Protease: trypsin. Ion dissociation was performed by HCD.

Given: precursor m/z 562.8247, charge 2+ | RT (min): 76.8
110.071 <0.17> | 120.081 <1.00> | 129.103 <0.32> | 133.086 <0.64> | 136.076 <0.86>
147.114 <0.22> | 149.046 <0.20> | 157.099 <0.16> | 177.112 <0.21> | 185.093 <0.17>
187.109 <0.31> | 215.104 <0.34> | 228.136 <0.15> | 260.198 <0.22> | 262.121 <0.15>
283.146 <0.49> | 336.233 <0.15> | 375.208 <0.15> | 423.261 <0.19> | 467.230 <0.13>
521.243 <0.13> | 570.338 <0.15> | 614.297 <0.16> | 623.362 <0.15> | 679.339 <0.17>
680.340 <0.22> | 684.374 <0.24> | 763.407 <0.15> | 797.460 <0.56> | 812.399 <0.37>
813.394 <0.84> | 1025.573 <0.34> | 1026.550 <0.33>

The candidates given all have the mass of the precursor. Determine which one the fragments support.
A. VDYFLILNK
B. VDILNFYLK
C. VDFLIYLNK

VDILNFYLK, candidate B. Count of matched b and y ions: 3 for A, 8 for B and 3 for C.

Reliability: firm
Explained peaks: 120.081 F immonium; 136.076 Y immonium; 797.460 y6; 215.104 b2; 1025.573 y8; 129.103 y1-H2O; 187.109 a2; 684.374 y5; 147.114 y1; 260.198 y2; 423.261 y3; 570.338 y4; 228.136 int. LN; 375.208 int. LNF; 262.121 int. NF